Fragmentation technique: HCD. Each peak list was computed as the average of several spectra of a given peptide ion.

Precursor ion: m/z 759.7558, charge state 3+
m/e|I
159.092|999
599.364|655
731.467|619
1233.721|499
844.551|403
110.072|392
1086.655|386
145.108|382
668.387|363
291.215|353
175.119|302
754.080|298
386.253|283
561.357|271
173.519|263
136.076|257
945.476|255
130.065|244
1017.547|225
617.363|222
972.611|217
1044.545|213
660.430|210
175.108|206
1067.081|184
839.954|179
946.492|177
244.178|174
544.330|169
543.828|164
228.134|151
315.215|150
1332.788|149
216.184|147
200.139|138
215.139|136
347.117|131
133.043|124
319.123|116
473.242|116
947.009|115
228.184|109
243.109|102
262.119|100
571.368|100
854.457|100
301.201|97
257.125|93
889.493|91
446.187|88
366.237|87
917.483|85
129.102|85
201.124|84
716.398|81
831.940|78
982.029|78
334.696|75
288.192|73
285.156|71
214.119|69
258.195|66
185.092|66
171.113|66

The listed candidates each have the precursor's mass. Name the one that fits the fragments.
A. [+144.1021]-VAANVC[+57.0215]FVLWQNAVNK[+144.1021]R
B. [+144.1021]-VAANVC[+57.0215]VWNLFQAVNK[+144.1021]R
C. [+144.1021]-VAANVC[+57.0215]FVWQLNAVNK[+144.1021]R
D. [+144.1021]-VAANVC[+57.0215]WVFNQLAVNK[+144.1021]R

Select D ([+144.1021]-VAANVC[+57.0215]WVFNQLAVNK[+144.1021]R). Looking at matched b and y ions, we get 14 for A, 17 for B, 16 for C and 22 for D.

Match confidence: 0.99
Explained peaks:
159.092	W immonium
599.364	b(5)
731.467	y(5)
1233.721	y(9)
844.551	y(6)
1086.655	y(8)
145.108	tag ion
175.119	y(1)
754.080	precursor-NH3³⁺
386.253	b(3)
561.357	y(3)
945.476	b(7)
1017.547	y(16)²⁺
617.363	y(9)²⁺
972.611	y(7)
1044.545	b(8)
660.430	y(4)
839.954	y(12)²⁺
946.492	b(7) iso1
244.178	b(1)
544.330	y(3)-NH3
543.828	y(8)²⁺
315.215	b(2)
1332.788	y(10)
216.184	a(1)
347.117	int C[+57.0215]W
133.043	C(cam) immonium
319.123	int C[+57.0215]W-CO
243.109	int NQ
262.119	int FN
571.368	a(5)
257.125	int AAN
889.493	y(13)²⁺
446.187	int VC[+57.0215]W
366.237	y(5)²⁺
917.483	a(7)
982.029	y(15)²⁺
285.156	int ANV
214.119	int NV
171.113	int AV